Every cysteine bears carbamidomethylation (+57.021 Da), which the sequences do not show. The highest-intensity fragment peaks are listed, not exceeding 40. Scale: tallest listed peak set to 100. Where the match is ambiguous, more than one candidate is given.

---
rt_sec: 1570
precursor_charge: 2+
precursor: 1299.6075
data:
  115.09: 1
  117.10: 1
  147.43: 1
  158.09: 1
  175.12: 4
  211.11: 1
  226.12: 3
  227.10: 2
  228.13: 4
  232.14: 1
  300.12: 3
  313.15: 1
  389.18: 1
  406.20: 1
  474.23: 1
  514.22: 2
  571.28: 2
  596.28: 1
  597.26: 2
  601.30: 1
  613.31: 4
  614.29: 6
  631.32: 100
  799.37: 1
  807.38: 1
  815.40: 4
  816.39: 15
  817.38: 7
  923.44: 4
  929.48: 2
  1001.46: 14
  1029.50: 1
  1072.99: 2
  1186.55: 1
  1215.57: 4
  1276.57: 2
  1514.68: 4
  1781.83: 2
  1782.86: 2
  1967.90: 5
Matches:
#1 VQPEPSDVDGAARGSSLDADPQSSGR, 0.90
Formula: C104H168N34O44; Calculated mass: 2597.1954 Da; Precursor mass error: +2.0 ppm; Intensity explained: 80%; Cleavages seen: 10 of 25
Peak assignments: {"y1": 175.12, "y2": 232.14, "y4": 406.20, "y6": 631.32, "y8": 817.38, "y13": 1276.57, "y17^2": 816.39, "y19^2": 923.44, "y22^2": 1072.99, "b2": 228.13, "b18": 1781.83, "b20": 1967.90, "y1-NH3": 158.09, "y4-NH3": 389.18, "y6-H2O": 613.31, "y6-NH3": 614.29, "y8-H2O": 799.37, "y17-H2O^2": 807.38, "b2-NH3": 211.11, "QP internal": 226.12, "PE internal": 227.10, "PSD internal": 300.12, "PQS internal": 313.15, "PSDVD internal": 514.22}

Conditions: Sample details: run type: standard. The experiment used HCD for fragmentation. The sample consists of synthetic peptides.